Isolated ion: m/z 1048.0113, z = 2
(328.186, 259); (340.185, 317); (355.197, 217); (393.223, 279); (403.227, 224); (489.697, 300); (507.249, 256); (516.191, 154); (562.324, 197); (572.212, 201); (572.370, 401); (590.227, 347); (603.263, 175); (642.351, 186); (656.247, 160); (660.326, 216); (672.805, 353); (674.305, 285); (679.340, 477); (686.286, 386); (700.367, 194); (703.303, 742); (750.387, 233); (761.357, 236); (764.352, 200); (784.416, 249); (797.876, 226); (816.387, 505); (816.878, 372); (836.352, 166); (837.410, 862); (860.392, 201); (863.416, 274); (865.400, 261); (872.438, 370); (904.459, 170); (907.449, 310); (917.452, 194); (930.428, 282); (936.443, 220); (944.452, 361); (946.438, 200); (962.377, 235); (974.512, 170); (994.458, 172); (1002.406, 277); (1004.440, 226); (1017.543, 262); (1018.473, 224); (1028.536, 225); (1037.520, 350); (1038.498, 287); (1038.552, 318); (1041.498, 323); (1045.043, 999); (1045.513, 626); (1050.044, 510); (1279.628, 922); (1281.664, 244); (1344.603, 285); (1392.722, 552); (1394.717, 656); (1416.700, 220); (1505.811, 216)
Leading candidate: GGMSQEIIQNSLSAFEDIR
Reliability: confident, 99%
Modified residues: none
Theoretical neutral mass: 2094.0052 Da
Precursor mass error: +1.4 ppm
Matched intensity: 32%
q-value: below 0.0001
Order taken from the database: G1-E6, S11-L12, F15-E16, D17-R19
Marked peaks:
  403.227 y3
  679.340 y5
  750.387 y6
  837.410 y7
  1037.520 y9
  1279.628 y11
  1392.722 y12
  1505.811 y13
  590.227 b6
  703.303 b7
  816.387 b8
  944.452 b9
  1416.700 b14
  572.212 b6-H2O
  686.286 b7-NH3

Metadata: The material is from Arabidopsis thaliana. Recorded for this sample: extract: IgG bead affinity purification, in-gel tryptic digest. The proteins had been digested by trypsin. The mass spectrometer used for acquisition was maXis.